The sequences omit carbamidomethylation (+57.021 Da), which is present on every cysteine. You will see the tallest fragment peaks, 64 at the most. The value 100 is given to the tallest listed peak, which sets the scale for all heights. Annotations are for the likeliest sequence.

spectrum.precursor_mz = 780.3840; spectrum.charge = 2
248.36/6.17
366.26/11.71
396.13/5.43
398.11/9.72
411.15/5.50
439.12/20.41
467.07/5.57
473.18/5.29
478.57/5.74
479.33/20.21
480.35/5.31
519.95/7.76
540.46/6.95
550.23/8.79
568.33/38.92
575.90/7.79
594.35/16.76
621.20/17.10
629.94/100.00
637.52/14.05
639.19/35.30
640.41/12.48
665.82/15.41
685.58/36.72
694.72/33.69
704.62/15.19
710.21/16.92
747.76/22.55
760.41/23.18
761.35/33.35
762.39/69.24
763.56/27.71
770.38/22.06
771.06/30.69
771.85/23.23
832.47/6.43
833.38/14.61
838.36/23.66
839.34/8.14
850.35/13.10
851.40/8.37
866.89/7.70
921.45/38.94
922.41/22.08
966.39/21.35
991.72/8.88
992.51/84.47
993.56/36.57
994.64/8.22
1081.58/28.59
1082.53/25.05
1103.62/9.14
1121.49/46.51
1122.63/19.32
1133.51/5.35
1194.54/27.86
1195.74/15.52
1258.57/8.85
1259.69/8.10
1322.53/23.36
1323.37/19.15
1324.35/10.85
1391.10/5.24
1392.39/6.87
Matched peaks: 366.26 -> y(3); 479.33 -> y(4); 594.35 -> y(5); 850.35 -> y(7); 921.45 -> y(8); 992.51 -> y(9); 1121.49 -> y(10); 1258.57 -> y(11); 629.94 -> y(11)^2; 694.72 -> y(12)^2; 439.12 -> b(4); 568.33 -> b(5); 639.19 -> b(6); 710.21 -> b(7); 838.36 -> b(8); 966.39 -> b(9); 1194.54 -> b(11); 1322.53 -> b(12); 832.47 -> y(7)-H2O; 833.38 -> y(7)-NH3; 1103.62 -> y(10)-H2O; 550.23 -> b(5)-H2O; 621.20 -> b(6)-H2O; 411.15 -> a(4); 771.06 -> parent-H2O^2; 480.35 -> y(4)+i; 839.34 -> b(8)+i; 851.40 -> y(7)+i; 922.41 -> y(8)+i; 993.56 -> y(9)+i; 1122.63 -> y(10)+i; 1195.74 -> b(11)+i; 1259.69 -> y(11)+i; 1323.37 -> b(12)+i
Best match: TAEHEAAQQDLQSK[Label:2H(4)], 99%
Monoisotopic mass: 1558.7525 Da
Bond coverage: 11 of 13
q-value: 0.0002
Observed mass: 1558.753 Da
Residues the ladder does not order: T1-A2, S13-K14

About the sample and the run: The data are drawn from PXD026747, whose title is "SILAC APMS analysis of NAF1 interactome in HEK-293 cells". The sample was obtained from Homo sapiens. Experimental condition: strain: Flp-In T-REx 293; material: cells; time: 3 h induction. Peptides were generated by digestion with trypsin. The instrument used was LTQ Orbitrap Elite. Fragments were measured at unit resolution, so match them within 0.5 m/z.